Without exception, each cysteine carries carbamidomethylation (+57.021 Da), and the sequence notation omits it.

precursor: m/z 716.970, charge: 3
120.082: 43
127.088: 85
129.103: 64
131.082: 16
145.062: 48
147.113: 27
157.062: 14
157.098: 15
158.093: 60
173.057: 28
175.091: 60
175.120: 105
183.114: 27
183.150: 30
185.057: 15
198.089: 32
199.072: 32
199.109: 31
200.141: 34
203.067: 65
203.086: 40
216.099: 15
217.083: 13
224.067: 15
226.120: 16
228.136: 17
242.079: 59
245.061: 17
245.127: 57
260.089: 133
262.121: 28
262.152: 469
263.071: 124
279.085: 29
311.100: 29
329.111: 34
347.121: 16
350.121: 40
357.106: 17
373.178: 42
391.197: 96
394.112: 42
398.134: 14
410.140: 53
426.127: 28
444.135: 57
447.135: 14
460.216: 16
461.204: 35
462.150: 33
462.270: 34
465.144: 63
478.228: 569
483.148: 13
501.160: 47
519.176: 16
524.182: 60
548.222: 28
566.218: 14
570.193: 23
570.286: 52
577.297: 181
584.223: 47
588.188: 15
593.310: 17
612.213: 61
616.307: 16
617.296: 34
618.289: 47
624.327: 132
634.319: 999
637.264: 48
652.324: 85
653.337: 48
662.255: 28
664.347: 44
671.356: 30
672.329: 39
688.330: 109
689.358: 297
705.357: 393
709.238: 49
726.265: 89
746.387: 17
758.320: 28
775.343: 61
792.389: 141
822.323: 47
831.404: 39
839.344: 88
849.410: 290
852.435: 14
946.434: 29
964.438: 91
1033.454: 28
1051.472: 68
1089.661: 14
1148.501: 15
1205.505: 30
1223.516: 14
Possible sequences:
1. AMM[Oxidation]DFNLSGDSDGSAGVSESR 0.90
2. AM[Oxidation]MDFNLSGDSDGSAGVSESR 0.05
Localization is not certain.
Mods: oxidation on M3 | Chemical formula: C84H133N25O37S2 | Share of listed intensity explained: 77% | Bonds covered: 18 of 20 | Protein's organism: Homo sapiens | Observed mass: 2147.888 Da | Order not shown by the fragments: A1-M2, G9-D10
Fragment annotation for the first candidate:
y1 175.12
y2 262.15
y3 391.20
y4 478.23
y5 577.30
y6 634.32
y7 705.36
y8 792.39
y9 849.41
y10 964.44
y11 1051.47
y13 1223.52
b2 203.09
b3 350.12
b4 465.14
b5 612.21
b6 726.27
b7 839.34
y1-NH3 158.09
y2-NH3 245.13
y4-H2O 460.22
y4-NH3 461.20
y6-H2O 616.31
y6-NH3 617.30
y7-NH3 688.33
y9-H2O 831.40
y10-H2O 946.43
y11-H2O 1033.45
y13-H2O 1205.51
b4-H2O 447.14
b5-CH4SO 548.22
b6-NH3 709.24
b7-CH4SO 775.34
b7-NH3 822.32
a2 175.09
a5 584.22
int. GV-CO 129.10
int. SG 145.06
int. GV 157.10
int. GD 173.06
int. DS-H2O 185.06
int. GSA-H2O 198.09
int. SE-H2O 199.07
int. NL-CO 200.14
int. DS 203.07
int. GSA 216.10
int. SE 217.08
int. NL 228.14
int. SGD-H2O 242.08
int. SGD 260.09
int. FN 262.12
int. M[Oxidation]D 263.07
int. MM[Oxidation] 279.09
int. SGDS 347.12
int. MM[Oxidation]D 394.11
int. M[Oxidation]DF 410.14
int. M[Oxidation]DFN 524.18
Imm-F 120.08

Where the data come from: Sample species: Homo sapiens. Fragmentation by HCD.